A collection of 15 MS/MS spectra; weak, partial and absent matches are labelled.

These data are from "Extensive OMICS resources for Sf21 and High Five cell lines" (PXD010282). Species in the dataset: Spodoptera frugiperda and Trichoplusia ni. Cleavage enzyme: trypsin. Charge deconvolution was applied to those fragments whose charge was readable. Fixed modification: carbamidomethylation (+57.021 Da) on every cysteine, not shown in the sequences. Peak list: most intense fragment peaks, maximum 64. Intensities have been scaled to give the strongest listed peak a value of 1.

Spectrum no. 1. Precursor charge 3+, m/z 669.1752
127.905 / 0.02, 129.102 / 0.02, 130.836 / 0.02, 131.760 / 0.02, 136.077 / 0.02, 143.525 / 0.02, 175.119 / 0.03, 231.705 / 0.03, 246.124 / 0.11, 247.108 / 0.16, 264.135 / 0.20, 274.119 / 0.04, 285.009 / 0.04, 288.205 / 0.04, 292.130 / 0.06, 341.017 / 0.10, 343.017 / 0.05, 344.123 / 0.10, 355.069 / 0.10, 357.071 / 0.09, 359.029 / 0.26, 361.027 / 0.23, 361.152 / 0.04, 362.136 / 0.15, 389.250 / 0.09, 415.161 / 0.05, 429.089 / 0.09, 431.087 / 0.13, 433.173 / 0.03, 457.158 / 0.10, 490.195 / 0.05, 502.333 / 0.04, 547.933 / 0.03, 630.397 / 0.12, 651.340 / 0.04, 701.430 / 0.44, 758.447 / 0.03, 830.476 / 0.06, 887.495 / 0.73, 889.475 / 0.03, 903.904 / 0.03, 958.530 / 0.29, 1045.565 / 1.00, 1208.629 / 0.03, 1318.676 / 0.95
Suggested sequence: none found

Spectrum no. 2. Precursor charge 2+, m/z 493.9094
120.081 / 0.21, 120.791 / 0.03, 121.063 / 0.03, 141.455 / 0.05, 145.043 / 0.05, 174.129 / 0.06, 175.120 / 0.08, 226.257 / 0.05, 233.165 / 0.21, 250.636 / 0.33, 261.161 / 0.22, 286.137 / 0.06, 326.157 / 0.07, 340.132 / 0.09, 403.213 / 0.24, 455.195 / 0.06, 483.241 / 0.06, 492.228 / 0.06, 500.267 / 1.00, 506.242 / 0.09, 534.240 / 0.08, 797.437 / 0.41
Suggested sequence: no confident match

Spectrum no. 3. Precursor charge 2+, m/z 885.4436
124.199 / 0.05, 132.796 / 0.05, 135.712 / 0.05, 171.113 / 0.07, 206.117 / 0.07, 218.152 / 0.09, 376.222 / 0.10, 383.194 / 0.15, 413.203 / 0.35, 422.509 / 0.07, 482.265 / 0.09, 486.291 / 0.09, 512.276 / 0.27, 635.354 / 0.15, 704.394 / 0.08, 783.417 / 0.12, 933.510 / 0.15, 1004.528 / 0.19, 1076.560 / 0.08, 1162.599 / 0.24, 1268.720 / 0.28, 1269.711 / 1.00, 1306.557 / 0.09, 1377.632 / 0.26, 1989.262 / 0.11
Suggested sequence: unassigned

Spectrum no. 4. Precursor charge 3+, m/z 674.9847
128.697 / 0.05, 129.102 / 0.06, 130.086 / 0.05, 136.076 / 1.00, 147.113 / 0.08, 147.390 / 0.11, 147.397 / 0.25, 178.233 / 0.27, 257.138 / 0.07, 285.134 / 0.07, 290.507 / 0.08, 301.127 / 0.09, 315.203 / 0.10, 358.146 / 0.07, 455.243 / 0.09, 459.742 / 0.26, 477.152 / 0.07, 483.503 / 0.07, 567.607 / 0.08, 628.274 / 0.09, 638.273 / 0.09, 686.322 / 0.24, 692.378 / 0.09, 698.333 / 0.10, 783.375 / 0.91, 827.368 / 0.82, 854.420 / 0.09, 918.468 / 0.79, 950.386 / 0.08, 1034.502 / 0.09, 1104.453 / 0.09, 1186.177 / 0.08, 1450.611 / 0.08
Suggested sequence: no reliable match

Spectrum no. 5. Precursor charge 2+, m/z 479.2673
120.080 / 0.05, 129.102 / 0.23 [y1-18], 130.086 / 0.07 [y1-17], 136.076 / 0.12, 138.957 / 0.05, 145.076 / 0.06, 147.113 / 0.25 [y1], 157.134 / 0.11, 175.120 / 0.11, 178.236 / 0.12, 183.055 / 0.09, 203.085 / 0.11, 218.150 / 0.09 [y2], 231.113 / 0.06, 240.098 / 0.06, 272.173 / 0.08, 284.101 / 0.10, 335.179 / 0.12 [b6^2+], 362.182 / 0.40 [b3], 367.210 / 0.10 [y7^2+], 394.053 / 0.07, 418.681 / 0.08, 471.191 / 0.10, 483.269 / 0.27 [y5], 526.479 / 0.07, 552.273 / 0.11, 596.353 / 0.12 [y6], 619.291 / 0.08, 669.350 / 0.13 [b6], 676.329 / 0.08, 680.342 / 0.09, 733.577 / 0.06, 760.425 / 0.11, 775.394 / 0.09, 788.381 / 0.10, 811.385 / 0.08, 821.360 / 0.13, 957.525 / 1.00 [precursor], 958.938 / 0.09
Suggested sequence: (-17.03)-QLHLGHAAK
ID confidence: 0.95
Not ruled out: none in contention
Elemental formula: C43H68N14O11 | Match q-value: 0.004 | Order not shown by the fragments: Q1-L2, G5-H6

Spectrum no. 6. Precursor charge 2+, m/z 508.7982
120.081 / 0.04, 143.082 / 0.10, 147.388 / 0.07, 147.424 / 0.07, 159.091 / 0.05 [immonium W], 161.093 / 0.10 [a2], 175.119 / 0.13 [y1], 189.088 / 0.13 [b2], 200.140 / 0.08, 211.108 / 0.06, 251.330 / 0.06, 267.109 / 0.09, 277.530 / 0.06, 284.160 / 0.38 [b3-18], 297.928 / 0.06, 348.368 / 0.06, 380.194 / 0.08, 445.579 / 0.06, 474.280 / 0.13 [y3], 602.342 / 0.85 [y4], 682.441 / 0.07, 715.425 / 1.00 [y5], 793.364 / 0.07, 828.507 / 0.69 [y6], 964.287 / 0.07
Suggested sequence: STLLQWLR
ID confidence: 0.95
Not ruled out: none in contention
Elemental formula: C47H77N13O12 | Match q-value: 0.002 | Order not shown by the fragments: S1-T2, W6-L7

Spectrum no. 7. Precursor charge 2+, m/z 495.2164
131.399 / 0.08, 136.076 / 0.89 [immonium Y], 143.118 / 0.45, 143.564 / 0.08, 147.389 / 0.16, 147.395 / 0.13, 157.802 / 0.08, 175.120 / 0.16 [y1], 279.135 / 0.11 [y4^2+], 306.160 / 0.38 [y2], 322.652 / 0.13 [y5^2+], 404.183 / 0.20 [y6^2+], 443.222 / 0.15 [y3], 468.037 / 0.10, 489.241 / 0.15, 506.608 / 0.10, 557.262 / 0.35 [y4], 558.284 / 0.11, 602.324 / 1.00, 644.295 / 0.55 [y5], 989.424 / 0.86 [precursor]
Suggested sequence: (-17.03)-QAYSNHMR
ID confidence: 0.99
Not ruled out: none in contention
Elemental formula: C41H60N14O13S | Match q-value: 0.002 | Order not shown by the fragments: Q1-A2

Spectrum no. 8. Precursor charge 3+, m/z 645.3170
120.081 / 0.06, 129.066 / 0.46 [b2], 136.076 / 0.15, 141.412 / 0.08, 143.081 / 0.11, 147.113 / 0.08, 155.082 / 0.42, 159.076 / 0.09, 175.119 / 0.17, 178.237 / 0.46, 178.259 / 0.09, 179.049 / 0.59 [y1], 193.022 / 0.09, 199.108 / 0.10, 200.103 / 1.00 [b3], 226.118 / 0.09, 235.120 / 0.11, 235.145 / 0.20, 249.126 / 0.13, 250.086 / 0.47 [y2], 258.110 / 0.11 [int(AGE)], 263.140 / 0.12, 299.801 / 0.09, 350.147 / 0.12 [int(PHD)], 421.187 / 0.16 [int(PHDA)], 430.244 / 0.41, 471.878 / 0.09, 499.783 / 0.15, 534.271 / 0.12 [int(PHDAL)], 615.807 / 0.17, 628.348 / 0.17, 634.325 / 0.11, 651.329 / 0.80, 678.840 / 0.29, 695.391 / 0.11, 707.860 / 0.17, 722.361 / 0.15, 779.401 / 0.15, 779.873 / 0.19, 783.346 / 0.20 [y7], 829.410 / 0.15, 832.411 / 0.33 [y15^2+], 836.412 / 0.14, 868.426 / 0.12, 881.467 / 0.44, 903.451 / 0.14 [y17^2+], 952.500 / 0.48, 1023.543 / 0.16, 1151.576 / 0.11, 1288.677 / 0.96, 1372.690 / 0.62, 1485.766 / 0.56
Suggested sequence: GAAAGEAARPLWPHDALAC
ID confidence: 0.90
Not ruled out: none in contention
Elemental formula: C84H128N26O25S | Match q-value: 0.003 | Protein: Cation-transporting ATPase (LOC113494968, A0A7E5VLY2) | Species: Trichoplusia ni | Order not shown by the fragments: G1-A2, G5-W12, P13-L17

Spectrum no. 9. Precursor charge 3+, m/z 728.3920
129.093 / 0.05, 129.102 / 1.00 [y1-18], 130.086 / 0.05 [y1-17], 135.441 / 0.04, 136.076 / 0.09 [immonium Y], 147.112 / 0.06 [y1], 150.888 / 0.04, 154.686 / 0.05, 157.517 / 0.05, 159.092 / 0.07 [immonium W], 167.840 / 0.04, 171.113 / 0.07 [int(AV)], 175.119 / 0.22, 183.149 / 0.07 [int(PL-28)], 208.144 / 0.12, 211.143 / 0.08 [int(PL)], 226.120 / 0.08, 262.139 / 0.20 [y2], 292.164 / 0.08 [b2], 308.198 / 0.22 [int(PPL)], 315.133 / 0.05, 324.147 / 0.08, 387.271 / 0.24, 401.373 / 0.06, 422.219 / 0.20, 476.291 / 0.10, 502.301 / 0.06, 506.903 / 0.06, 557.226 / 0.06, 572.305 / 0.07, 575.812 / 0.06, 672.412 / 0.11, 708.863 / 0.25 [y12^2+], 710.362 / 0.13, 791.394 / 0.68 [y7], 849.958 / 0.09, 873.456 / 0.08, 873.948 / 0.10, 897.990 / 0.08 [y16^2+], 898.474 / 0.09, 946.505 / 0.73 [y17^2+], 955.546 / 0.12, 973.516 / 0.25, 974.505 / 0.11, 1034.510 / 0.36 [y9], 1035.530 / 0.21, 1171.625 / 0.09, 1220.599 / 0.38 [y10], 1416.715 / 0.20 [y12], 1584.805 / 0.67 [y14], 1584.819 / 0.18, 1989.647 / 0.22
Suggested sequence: YKPPLPAPVWDKPFDAVDK
ID confidence: 0.98
Not ruled out: none in contention
Elemental formula: C106H155N23O27 | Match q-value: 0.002 | Protein: Esterase E4-like (LOC113492816, A0A7E5VDB9) | Species: Trichoplusia ni | Order not shown by the fragments: Y1-K2, P4-L5, P6-A7, P8-V9, D11-K12, P13-V17

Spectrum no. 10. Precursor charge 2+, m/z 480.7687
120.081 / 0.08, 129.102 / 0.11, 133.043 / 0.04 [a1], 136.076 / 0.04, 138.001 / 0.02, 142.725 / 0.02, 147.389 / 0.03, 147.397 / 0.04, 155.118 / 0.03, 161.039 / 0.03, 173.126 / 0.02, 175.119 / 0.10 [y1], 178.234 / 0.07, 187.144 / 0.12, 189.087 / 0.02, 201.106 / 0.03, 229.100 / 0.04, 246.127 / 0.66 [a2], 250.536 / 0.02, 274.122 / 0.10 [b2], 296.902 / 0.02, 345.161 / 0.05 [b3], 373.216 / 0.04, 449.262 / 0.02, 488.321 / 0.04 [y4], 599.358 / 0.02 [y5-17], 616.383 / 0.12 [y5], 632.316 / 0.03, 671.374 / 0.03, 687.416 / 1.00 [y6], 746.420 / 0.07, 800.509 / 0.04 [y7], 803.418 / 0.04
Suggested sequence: CIAQSLLR
ID confidence: 0.85
Not ruled out: other (confidence 0.15)
Elemental formula: C40H73N13O12S | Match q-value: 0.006 | Order not shown by the fragments: S5-L7

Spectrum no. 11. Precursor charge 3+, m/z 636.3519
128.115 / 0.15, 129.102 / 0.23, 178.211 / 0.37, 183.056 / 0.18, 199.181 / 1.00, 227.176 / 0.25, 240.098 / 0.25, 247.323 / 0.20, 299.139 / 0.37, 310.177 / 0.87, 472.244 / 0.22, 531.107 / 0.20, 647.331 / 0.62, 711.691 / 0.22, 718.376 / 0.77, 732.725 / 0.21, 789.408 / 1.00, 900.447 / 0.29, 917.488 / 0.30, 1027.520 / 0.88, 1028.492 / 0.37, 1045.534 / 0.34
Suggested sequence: unknown

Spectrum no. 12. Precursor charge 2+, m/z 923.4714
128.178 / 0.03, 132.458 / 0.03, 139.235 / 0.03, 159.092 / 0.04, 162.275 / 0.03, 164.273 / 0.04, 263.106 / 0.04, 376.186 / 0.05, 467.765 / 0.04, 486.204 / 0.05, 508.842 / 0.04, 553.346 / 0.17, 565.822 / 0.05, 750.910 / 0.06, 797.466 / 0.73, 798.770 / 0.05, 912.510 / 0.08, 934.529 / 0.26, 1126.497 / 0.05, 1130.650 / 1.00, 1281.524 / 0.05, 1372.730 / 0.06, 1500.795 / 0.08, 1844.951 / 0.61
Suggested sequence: no reliable match

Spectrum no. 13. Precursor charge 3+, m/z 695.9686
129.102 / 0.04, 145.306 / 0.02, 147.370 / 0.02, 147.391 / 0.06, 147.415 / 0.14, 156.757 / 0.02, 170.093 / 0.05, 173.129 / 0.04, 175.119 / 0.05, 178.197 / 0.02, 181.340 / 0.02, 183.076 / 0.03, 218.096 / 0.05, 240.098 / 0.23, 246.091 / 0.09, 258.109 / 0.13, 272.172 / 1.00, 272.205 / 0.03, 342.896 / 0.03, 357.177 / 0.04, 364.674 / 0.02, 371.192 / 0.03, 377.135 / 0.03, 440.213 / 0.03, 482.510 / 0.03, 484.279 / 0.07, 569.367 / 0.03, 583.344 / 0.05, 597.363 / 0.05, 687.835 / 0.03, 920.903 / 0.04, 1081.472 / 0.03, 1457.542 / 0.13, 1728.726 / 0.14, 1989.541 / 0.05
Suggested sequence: unknown

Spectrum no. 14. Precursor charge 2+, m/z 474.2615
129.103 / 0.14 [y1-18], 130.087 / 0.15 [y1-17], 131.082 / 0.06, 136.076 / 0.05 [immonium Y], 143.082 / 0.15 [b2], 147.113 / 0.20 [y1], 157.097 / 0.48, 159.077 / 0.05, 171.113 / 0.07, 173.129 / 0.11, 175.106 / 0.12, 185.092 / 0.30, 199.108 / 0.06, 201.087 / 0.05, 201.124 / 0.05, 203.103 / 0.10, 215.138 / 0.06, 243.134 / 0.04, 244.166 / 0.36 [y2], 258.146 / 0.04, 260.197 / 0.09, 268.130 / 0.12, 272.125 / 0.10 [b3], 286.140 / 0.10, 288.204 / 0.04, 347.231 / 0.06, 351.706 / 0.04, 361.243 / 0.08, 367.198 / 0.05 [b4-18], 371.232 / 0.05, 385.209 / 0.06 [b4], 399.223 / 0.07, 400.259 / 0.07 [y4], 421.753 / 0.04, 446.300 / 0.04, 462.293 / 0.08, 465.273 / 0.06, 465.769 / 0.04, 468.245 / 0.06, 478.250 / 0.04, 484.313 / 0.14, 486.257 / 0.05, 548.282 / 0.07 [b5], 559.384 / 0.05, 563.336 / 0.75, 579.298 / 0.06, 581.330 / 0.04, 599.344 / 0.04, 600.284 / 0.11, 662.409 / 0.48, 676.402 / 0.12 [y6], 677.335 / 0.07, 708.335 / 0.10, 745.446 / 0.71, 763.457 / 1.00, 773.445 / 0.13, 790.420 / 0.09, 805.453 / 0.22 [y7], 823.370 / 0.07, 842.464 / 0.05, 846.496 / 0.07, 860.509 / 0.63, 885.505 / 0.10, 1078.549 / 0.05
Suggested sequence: AAEIYGVPK
ID confidence: 0.75
Not ruled out: other (confidence 0.25)

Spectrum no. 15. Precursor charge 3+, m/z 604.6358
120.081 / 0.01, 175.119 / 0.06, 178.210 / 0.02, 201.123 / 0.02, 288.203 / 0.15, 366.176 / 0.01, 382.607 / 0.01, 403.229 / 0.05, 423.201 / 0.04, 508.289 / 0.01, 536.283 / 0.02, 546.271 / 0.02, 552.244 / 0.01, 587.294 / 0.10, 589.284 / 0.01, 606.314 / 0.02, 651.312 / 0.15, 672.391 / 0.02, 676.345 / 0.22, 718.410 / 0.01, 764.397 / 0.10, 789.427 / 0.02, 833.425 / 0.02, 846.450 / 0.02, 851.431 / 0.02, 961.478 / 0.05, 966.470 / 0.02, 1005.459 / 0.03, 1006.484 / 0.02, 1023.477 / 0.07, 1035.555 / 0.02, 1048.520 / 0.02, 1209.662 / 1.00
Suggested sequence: not identified